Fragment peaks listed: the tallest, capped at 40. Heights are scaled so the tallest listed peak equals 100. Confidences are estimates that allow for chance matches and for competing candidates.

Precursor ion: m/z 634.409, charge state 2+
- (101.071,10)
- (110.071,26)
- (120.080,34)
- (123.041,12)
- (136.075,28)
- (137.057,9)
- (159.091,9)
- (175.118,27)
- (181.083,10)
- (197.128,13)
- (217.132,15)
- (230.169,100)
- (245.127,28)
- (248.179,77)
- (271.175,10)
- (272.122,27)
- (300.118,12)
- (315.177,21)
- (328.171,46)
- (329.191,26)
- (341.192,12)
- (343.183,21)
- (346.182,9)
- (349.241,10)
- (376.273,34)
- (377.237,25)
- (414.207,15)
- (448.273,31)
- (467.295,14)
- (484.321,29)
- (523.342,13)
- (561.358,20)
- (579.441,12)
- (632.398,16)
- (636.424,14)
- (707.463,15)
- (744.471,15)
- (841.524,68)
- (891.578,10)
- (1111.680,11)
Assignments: {"376.273": "y1", "523.342": "y2", "636.424": "y3", "707.463": "y4", "891.578": "y6", "377.237": "b1", "448.273": "b2", "561.358": "b3", "632.398": "b4", "349.241": "a1", "120.080": "Imm-F", "230.169": "whole tag"}
Match: [+229.1629]-FALALFK[+229.1629]
Probability correct: 99%
Close rivals: none
Modified residues: a TMT 6/10/11-plex tag on the N-terminus and a TMT 6/10/11-plex tag on K7
Elemental formula: C58[13C]8H104N10[15N]2O12
Monoisotopic mass: 1266.8106 Da
Share of listed intensity explained: 34%
Bond coverage: 6 of 6
Taxon: Mus musculus
Neutral mass: 1266.803 Da
Residues whose order the peaks leave open: none

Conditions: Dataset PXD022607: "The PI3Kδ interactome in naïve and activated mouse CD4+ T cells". Origin (species): Mus musculus. The sample: material: CD4+ T cell blasts; extract: streptavidin affinity purification; mixed: p110δ-AviTag vs control pull-down, unstimulated vs TCR-stimulated. Proteolysis: trypsin. The spectra come from Q Exactive Plus, and fragmentation was by HCD.